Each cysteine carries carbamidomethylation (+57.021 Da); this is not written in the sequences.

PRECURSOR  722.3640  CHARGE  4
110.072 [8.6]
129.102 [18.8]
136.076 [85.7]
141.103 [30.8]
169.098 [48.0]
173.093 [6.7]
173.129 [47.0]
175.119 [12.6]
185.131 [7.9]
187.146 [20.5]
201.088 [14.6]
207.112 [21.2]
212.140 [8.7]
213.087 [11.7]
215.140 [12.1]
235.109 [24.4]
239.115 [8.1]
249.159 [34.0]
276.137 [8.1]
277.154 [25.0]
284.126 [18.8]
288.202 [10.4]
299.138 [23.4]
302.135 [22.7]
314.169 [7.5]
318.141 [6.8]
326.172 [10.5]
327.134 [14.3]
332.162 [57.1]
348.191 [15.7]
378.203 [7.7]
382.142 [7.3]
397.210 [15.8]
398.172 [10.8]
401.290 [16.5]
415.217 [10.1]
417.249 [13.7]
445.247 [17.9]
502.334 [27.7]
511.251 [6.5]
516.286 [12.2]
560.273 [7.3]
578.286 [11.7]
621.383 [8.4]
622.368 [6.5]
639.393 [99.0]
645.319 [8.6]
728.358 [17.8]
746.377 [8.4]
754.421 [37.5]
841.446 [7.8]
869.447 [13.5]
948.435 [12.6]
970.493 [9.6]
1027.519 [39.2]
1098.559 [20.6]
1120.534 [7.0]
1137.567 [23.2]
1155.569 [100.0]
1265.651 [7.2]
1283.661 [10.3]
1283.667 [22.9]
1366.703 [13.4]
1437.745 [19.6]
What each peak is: {"imm H": 110.072, "imm Y": 136.076, "internal PA-CO": 141.103, "internal PA": 169.098, "internal AE-CO": 173.093, "a2": 173.129, "y1": 175.119, "internal TL-CO": 187.146, "internal AE": 201.088, "internal AY-CO": 207.112, "internal TL": 215.140, "internal AY": 235.109, "internal HT": 239.115, "internal YL-CO": 249.159, "internal M(ox)K": 276.137, "internal YL": 277.154, "internal AET-H2O": 284.126, "y2": 288.202, "internal YY-CO": 299.138, "internal AET": 302.135, "internal LAE": 314.169, "internal YY": 327.134, "internal PAY": 332.162, "internal AYL": 348.191, "internal TLY": 378.203, "internal YAM(ox)": 382.142, "internal YYA": 398.172, "y3": 401.290, "internal LAET": 415.217, "internal IPAY": 445.247, "y4": 502.334, "internal LYYA": 511.251, "y11++": 578.286, "y5-H2O": 621.383, "y5-NH3": 622.368, "y5": 639.393, "internal PAYLAE": 645.319, "y6": 754.421, "y7": 869.447, "y8": 970.493, "y9": 1027.519, "y10": 1098.559, "y11-H2O": 1137.567, "y11": 1155.569, "y12-H2O": 1265.651, "y12": 1283.667, "y13-CH4SO": 1366.703, "y14-CH4SO": 1437.745}
Candidate sequences: {"SIPAYLAETLYYAM(ox)KGAGTDDHTLIR": "90%"}
Molecular formula: C129H200N32O41S
Calculated mass: 2885.4269 Da
Explained intensity: 86%
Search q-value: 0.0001
From protein: Annexin (ANXA5, G1TED6)
Location: 246-271
Taxon: Oryctolagus cuniculus
Observed mass: 2885.427 Da

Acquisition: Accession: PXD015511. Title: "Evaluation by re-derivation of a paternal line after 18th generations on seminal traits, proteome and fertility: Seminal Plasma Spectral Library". Sample species: Oryctolagus cuniculus. The study asks whether 18 generations of selection for daily weight gain in a paternal rabbit line changed semen traits, the seminal plasma and sperm proteome, and fertility, by comparing two groups re-derived from vitrified embryos. These runs form a spectral library: a pool of seminal plasma from both groups, split into gel slices and run in data-dependent mode to support later SWATH quantification. Recorded for this sample: strain: paternal line R; material: seminal plasma; extract: 1D SDS-PAGE gel slices, in-gel trypsin digest. Proteolysis was carried out with trypsin. Data acquired on TripleTOF 5600.